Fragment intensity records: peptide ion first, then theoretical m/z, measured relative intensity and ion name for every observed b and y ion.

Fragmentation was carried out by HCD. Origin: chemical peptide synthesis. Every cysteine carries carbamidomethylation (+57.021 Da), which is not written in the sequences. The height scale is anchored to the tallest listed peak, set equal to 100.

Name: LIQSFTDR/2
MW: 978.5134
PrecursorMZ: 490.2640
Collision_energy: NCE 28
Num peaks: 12
175.12 6 y1
227.18 17 b2
269.63 3 y4++
290.15 4 y2
355.23 5 b3
377.18 7 y6++
391.19 10 y3
433.72 3 y7++
538.26 11 y4
625.29 47 y5
753.35 100 y6
866.44 7 y7

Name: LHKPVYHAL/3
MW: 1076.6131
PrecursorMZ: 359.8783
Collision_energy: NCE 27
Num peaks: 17
132.10 34 y1
190.13 1 b3++
203.14 21 y2
251.15 64 b2
288.19 2 b5++
340.20 23 y3
350.19 12 y6++
379.25 7 b3
414.24 18 y7++
438.25 62 b7++
473.77 27 b8++
482.77 100 y8++
503.26 24 y4
602.33 5 y5
699.38 51 y6
738.43 2 b6
827.48 4 y7

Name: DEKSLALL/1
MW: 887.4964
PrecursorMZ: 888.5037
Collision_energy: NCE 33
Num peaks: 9
245.08 9 b2
245.19 9 y2
316.22 4 y3
373.17 35 b3
460.20 76 b4
573.29 57 b5
644.33 100 b6
644.43 14 y6
757.41 66 b7

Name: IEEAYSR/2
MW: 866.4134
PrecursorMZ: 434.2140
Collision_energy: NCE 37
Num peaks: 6
175.12 61 y1
243.13 15 b2
262.15 10 y2
496.25 38 y4
625.29 95 y5
754.34 100 y6

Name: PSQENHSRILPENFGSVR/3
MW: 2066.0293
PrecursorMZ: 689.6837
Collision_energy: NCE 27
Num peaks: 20
175.12 16 y1
185.09 16 b2
313.15 5 b3
442.19 5 b4
453.23 32 y8++
468.72 37 b8++
525.26 47 b9++
565.31 5 y5
581.80 100 b10++
679.35 16 y6
687.88 21 y12++
694.85 11 b12++
756.41 21 y13++
813.43 32 y14++
877.95 42 y15++
905.45 100 y8
941.98 42 y16++
985.50 84 y17++
1018.53 5 y9
1162.60 11 b10

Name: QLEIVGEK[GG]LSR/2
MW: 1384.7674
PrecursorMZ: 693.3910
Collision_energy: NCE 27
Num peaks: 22
175.12 4 y1
242.15 18 b2
262.15 7 y2
371.19 20 b3
375.24 6 y3
402.22 1 y6++
451.76 5 y7++
484.28 12 b4
508.30 5 y8++
572.82 4 y9++
583.34 7 b5
617.37 10 y4
629.36 4 y10++
746.42 10 y5
769.41 2 b7
803.44 100 y6
902.51 63 y7
1011.55 1 b8
1015.59 26 y8
1124.63 1 b9
1144.63 38 y9
1257.72 2 y10

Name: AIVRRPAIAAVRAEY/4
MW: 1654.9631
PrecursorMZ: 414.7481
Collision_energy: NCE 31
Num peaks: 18
182.08 30 y1
185.13 3 b2
298.70 5 b5++
382.75 16 b7++
425.61 36 b12+++
439.29 23 b8++
440.30 10 b4
449.29 9 b13+++
474.81 41 b9++
491.29 1 y13+++
492.30 100 b14+++
510.33 35 b10++
538.26 14 y4
559.86 5 b11++
596.40 1 b5
637.33 8 y5
673.43 1 b13++
708.37 4 y6

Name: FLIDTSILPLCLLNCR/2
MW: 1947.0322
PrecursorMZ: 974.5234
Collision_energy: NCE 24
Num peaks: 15
261.16 12 b2
449.19 8 y3
489.27 4 b4
590.32 4 b5
675.36 4 y5
677.35 6 b6
790.43 9 b7
835.39 4 y6
903.52 11 b8
1045.53 100 y8
1158.61 40 y9
1271.70 15 y10
1358.73 15 y11
1459.78 7 y12
1574.80 8 y13

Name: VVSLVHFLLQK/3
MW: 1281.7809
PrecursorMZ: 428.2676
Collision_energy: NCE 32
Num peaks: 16
147.11 52 y1
199.14 44 b2
275.17 24 y2
286.18 3 b3
388.26 30 y3
393.24 100 y6++
442.77 43 y7++
499.31 13 y8++
501.34 33 y4
542.83 61 y9++
592.36 17 y10++
648.41 76 y5
785.47 94 y6
884.54 34 y7
997.62 6 y8
1084.65 4 y9